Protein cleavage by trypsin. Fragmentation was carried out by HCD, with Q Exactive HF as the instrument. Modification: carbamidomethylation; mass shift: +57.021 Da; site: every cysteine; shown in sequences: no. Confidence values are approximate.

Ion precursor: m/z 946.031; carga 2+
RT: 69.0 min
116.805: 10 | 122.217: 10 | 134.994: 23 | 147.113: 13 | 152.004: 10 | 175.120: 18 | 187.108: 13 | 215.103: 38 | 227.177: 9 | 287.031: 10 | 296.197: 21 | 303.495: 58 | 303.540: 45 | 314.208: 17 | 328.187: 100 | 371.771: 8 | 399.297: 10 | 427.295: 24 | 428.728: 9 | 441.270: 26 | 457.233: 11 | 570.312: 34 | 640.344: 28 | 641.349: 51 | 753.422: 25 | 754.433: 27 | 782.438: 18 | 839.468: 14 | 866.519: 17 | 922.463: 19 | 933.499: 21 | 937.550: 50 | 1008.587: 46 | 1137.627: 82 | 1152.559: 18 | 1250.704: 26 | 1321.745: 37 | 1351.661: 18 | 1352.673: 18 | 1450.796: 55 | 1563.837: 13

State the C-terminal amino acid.
That is arginine (R).

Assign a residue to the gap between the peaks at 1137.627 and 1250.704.
A gap of 113.077 fits leucine or isoleucine (L/I), residue mass 113.084.

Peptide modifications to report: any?
No, none.

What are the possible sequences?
{"DVLIEAIEAALISSYKR": "99%"}

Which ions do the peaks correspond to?
y(1) (175.120), a(2) (187.108), b(2) (215.103), int LI (227.177), int LIS-H2O (296.197), int LIS (314.208), b(3) (328.187), b(4) (441.270), b(5) (570.312), y(5) (640.344), b(6) (641.349), y(6) (753.422), b(7) (754.433), y(14)++ (782.438), y(7) (866.519), y(8) (937.550), y(9) (1008.587), y(10) (1137.627), y(11) (1250.704), y(12) (1321.745), y(13) (1450.796)